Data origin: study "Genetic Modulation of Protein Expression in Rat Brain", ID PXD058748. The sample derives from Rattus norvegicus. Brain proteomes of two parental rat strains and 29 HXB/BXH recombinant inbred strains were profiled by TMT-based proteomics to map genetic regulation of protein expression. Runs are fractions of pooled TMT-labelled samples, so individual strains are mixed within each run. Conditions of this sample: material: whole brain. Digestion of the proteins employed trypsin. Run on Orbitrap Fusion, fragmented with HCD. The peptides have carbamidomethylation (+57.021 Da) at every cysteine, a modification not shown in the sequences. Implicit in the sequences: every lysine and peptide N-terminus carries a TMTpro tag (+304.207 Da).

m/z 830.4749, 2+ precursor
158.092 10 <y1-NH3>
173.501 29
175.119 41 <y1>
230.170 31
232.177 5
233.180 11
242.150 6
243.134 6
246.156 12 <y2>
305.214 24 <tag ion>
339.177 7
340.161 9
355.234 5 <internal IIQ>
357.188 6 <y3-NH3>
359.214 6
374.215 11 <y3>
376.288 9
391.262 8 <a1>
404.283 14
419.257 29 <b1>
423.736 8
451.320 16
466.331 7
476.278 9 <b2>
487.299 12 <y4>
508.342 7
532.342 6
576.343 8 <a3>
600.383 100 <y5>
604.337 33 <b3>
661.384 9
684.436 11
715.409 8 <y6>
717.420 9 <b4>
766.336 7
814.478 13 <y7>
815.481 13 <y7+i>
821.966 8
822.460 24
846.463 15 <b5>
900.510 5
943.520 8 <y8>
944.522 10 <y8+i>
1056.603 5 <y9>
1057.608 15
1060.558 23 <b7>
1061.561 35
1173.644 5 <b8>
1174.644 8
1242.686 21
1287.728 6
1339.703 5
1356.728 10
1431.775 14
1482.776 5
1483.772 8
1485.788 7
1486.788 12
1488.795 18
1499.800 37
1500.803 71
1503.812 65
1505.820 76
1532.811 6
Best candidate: NGQLEVDIIQAR (secure, 99%)
Modified residues: only the fixed ones | Theoretical neutral mass: 1658.9276 Da | Precursor error: +4.6 ppm | Taxon: Rattus norvegicus | Measured neutral mass: 1658.935 Da | Order not fixed by the main ion series: none